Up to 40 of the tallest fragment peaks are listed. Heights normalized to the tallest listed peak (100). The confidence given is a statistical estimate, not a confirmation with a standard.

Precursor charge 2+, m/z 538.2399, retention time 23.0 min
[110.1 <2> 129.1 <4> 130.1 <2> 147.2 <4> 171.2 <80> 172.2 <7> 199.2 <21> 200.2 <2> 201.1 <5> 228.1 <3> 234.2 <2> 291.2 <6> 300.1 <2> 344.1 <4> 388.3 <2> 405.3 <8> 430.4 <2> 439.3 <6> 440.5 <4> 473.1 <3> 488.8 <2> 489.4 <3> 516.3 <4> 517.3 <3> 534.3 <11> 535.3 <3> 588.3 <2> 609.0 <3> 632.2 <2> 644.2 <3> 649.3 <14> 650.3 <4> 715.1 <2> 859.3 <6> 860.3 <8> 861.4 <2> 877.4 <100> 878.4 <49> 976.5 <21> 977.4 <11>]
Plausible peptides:
1. VVC(nem)DENGSK: firm
Modified residues: N-ethylmaleimide on C3; Elemental formula: C43H70N12O18S; Mass error: +0.1 ppm; Matched intensity: 87%; Cleavages seen: 8 of 8; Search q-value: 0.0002; Precursor neutral mass: 1074.465 Da; Order taken from the database: none
Ions assigned: 877.4 (y7) | 171.2 (a2) | 878.4 (y7 iso1) | 199.2 (b2) | 976.5 (y8) | 649.3 (y6) | 977.4 (y8 iso1) | 534.3 (y5) | 405.3 (y4) | 860.3 (y7-NH3) | 291.2 (y3) | 439.3 (y7²⁺) | 859.3 (y7-H2O) | 650.3 (y6 iso1) | 129.1 (y1-H2O) | 516.3 (y5-H2O) | 147.2 (y1) | 535.3 (y5 iso1) | 234.2 (y2) | 388.3 (y4-NH3) | 488.8 (y8²⁺) | 861.4 (y7-NH3 iso1)

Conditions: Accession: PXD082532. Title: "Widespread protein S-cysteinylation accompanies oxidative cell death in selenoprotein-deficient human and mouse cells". Species listed for the study: Homo sapiens and Mus musculus. In situ TCA precipitation, lysis with NEM thiol blocking, acetone re-precipitation, in-gel trypsin digestion; C18 nanoLC 130-min gradient, Orbitrap Fusion Lumos with FAIMS (-40/-55/-70 V), DDA with HCD and ion-trap MS2. Sample conditions: extract: in-gel tryptic digest. Digest: trypsin. Which instrument and fragmentation? Orbitrap Fusion Lumos and HCD. Fragments were measured at unit resolution, so match them within 0.5 m/z.